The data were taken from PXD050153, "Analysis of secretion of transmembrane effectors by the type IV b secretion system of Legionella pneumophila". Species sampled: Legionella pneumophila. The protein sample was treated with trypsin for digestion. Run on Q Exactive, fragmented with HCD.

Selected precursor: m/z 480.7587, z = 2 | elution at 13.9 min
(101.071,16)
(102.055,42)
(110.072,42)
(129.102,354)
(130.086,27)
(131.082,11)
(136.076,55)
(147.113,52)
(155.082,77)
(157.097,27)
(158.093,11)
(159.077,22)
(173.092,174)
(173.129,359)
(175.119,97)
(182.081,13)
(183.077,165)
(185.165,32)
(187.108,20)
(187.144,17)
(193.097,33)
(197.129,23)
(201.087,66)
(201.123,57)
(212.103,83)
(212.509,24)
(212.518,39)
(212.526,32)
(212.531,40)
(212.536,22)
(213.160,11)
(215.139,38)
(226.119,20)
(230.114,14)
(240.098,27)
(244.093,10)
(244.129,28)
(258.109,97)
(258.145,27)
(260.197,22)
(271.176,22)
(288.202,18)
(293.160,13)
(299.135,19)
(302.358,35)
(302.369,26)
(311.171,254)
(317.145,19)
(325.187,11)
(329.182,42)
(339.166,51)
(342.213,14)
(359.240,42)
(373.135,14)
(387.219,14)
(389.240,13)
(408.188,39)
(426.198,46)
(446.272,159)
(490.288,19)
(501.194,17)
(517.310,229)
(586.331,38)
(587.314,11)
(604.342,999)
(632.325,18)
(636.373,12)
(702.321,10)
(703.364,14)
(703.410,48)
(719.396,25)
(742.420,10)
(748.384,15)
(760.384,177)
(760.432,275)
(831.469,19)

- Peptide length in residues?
  It contains 10 residues.

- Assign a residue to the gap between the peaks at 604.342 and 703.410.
  Spacing 99.068 -> valine (V), residue mass 99.068.

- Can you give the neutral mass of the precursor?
  Evaluating 2 × (m/z − 1.00728) gives 959.503 Da.

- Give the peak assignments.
  y1 +R: 175.119
y2 +I: 288.202
y3 +A: 359.240
y4 +S: 446.272
y5 +A: 517.310
y6 +S: 604.342
y7 +V: 703.410
y8 +G: 760.432
y9 +A: 831.469
b2 +Q(+0.98)A: 201.087
b3 +G: 258.109
y1-17: 158.093
y2-17: 271.176
y3-17: 342.213
y6-18: 586.331
y6-17: 587.314
y8-18: 742.420
b2-18: 183.077
b3-18: 240.098
b4-18: 339.166
b5-18: 426.198
a1: 102.055
a2: 173.092
a3: 230.114
int(GV-28): 129.102
int(SA-28): 131.082
int(GV): 157.097
int(SA): 159.077
int(VS): 187.108
int(GVS-18): 226.119
int(GVS): 244.129
int(VSA): 258.145
int(SASA): 317.145

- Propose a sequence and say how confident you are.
  Q(+0.98)AGVSASAIR
ID confidence: near certain, 99%

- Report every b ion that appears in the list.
  b2 and b3.

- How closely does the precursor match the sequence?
  With a calculated m/z of 480.7591, the error comes to -0.8 ppm.

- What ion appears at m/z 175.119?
  What appears at m/z 175.119 is y1, namely the last residue (R), charge 1+.